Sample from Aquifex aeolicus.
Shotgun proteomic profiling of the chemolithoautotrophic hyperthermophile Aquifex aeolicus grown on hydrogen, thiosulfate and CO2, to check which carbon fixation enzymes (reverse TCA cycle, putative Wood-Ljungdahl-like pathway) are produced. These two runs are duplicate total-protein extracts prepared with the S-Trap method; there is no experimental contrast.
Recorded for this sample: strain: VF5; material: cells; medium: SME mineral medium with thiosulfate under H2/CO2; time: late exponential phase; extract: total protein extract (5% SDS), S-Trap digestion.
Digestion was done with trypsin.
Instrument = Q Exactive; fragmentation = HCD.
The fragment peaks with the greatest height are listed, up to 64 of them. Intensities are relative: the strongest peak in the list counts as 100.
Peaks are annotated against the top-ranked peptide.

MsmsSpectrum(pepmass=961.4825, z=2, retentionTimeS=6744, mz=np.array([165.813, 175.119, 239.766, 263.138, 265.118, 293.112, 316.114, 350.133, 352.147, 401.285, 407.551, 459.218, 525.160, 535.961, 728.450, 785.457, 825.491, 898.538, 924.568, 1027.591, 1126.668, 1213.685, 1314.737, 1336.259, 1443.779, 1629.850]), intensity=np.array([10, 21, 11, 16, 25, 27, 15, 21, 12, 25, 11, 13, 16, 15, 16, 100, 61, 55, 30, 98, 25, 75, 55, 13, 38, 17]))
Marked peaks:
175.119 y1
265.118 a2
293.112 b2
316.114 int(EGE)
350.133 b3
401.285 y3
728.450 y6
785.457 y7
898.538 y8
1027.591 y9
1126.668 y10
1213.685 y11
1314.737 y12
1443.779 y13
1629.850 y15
Peptide call: YEGEETSVEIGNNVIIR, probability 99%
Mods: none
Mass error: +3.9 ppm
Explained intensity: 75%
Bonds covered: 12 of 16
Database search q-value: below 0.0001
Source protein: Acyl-[acyl-carrier-protein]--UDP-N-acetylglucosamine O-acyltransferase (lpxA, O66862)
Taxon: Aquifex aeolicus
Precursor neutral mass: 1920.950 Da
Residues whose order the peaks leave open: Y1-E2, N12-V14